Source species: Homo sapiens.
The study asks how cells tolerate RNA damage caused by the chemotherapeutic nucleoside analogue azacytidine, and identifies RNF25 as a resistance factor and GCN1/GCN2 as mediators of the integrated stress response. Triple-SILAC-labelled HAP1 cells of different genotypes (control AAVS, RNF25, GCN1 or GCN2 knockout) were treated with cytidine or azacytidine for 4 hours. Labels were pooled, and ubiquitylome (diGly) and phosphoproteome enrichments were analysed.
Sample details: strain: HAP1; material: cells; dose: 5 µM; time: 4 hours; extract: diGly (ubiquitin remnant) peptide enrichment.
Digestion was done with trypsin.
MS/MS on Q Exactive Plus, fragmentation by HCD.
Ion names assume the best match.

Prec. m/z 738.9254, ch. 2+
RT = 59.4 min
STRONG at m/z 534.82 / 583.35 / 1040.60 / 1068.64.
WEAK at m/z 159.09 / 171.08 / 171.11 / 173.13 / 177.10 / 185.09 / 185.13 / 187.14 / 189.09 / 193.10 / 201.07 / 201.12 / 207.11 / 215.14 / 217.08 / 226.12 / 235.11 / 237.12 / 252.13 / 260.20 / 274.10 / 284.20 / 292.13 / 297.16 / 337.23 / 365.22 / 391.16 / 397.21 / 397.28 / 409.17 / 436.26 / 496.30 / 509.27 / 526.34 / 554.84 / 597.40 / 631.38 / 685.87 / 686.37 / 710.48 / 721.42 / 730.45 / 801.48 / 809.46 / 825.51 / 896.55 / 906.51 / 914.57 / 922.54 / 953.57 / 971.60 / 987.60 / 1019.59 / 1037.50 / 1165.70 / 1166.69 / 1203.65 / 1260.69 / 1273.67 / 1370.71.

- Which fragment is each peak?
  171.08 -> a2 | 171.11 -> internal-GL | 173.13 -> internal-SL-CO | 185.13 -> internal-LA | 201.12 -> internal-SL | 252.13 -> internal-PPG | 260.20 -> y2 | 284.20 -> internal-LAV | 365.22 -> internal-LPPG | 436.26 -> internal-PPGLA | 526.34 -> internal-LAVK(gg) | 534.82 -> y9 2+ | 583.35 -> y10 2+ | 631.38 -> y4 | 730.45 -> y5 | 801.48 -> y6 | 896.55 -> y7-H2O | 914.57 -> y7 | 971.60 -> y8 | 1068.64 -> y9 | 1165.70 -> y10

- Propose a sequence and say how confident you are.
  (pyro)-QSLPPGLAVK(gg)ELK
Conf.: 90%
Alternatives: (pyro)-QSLPPGLAVKELK(gg) 5%
The peaks do not settle the modification site.

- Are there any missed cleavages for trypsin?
  Missed sites: 0.

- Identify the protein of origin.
  Large ribosomal subunit protein eL38 (RPL38, P63173), residues 58 to 70.

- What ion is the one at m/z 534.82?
  The peak at m/z 534.82 is y9 2+: the last 9 residues (PGLAVKELK), charge 2+.